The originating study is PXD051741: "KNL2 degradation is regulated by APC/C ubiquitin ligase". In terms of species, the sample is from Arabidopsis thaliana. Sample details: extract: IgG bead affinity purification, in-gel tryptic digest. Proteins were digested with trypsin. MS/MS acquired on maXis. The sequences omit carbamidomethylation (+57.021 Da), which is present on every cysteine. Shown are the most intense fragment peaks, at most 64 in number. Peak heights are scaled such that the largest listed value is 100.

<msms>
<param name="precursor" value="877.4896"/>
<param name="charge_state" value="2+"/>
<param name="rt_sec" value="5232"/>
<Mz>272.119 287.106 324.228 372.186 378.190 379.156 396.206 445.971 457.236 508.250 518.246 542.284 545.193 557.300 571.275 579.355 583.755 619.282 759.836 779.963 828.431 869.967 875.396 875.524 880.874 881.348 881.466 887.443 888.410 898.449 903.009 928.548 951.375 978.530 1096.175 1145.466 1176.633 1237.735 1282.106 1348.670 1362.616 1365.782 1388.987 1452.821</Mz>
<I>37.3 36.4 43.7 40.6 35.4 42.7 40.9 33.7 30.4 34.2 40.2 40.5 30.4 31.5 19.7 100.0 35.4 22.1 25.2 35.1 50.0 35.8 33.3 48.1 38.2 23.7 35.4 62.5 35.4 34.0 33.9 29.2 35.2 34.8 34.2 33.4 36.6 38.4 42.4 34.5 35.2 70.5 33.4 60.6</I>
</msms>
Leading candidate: TLSSEAFVNLLTAIFK
Estimated confidence: strong
Runners-up: none found
Explained intensity: 17%; Backbone bonds with an ion: 4 of 15; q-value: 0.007; Precursor neutral mass: 1752.965 Da
What each peak is:
518.246  b5
571.275  b6-H2O
579.355  y5
1365.782  y12
1452.821  y13